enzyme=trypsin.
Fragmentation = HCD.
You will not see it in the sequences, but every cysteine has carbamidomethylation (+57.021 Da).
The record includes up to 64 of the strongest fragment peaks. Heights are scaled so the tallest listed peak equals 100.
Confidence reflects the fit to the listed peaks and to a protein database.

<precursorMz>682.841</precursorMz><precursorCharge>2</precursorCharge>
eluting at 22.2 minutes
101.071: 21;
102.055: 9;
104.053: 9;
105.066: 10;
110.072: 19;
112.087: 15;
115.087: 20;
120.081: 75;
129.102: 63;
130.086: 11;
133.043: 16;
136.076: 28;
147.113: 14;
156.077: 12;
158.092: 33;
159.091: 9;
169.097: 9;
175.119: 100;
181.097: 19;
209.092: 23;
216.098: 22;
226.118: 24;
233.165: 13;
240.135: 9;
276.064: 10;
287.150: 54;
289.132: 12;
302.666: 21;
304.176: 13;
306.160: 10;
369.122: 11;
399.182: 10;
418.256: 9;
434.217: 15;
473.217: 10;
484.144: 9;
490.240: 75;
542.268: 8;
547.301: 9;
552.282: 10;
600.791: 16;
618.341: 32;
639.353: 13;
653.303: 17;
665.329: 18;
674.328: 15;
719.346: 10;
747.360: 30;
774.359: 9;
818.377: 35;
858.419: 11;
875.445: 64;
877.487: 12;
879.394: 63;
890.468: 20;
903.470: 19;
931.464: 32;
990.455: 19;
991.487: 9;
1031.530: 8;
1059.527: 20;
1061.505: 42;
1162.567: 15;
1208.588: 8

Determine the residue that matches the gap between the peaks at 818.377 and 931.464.
A difference of 113.087 is observed; it matches leucine or isoleucine (L/I), residue mass 113.084.

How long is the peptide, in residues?
Residue count: 11.

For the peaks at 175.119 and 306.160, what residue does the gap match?
Difference 131.041, in line with methionine (M) (residue mass 131.040).

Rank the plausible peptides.
1. FRADQEAIQMR (very strong, 99%)

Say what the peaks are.
175.119	y1
120.081	immonium F
490.240	b4
875.445	y7
287.150	b2-NH3
1061.505	y9
818.377	b7
158.092	y1-NH3
931.464	b8
618.341	y5
101.071	immonium Q
1059.527	b9
990.455	y8
903.470	a8
600.791	y10-NH3++
674.328	p-NH3++
434.217	y3
112.087	immonium R-NH3
304.176	b2
289.132	y2-NH3
858.419	y7-NH3
473.217	b4-NH3
306.160	y2
104.053	immonium M
102.055	immonium E
547.301	y4
1031.530	a9